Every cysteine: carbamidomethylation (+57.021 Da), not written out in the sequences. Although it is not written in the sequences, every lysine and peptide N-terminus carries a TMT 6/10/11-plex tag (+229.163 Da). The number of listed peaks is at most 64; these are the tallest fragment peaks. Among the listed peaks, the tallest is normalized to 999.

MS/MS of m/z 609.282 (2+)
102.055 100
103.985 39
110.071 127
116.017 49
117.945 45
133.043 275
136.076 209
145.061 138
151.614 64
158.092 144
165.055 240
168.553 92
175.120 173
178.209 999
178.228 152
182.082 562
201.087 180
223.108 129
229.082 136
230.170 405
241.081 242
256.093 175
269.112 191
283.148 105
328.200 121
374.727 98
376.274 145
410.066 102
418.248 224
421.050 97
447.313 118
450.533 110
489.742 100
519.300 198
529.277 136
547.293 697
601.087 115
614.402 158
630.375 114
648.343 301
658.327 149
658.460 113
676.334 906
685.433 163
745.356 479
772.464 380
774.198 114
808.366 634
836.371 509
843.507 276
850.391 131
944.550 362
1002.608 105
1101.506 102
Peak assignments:
* 182.082 = y1+
* 269.112 = y2+
* 418.248 = b2+
* 547.293 = b3+
* 676.334 = b4+
* 836.371 = b5+
* 529.277 = b3-H2O+
* 658.327 = b4-H2O+
* 519.300 = a3+
* 648.343 = a4+
* 808.366 = a5+
* 102.055 = imm(E)
* 133.043 = imm(C(cam))
* 136.076 = imm(Y)
* 230.170 = tag ion
Rank 1: STEECLSY [very high, 99%]
Mods: only the fixed ones
Calculated monoisotopic mass: 1216.5485 Da
Bonds covered: 6 of 7
Measured neutral mass: 1216.549 Da
Cleavage: one end was not made by the enzyme

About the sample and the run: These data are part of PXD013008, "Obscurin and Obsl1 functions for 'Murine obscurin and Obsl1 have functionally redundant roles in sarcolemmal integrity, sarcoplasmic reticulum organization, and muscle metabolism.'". Sample: Mus musculus. Conditions of this sample: run type: fraction series; material: tibialis anterior muscle. Protein digestion was performed with trypsin. The instrument was LTQ Orbitrap Elite, and the fragmentation method was HCD.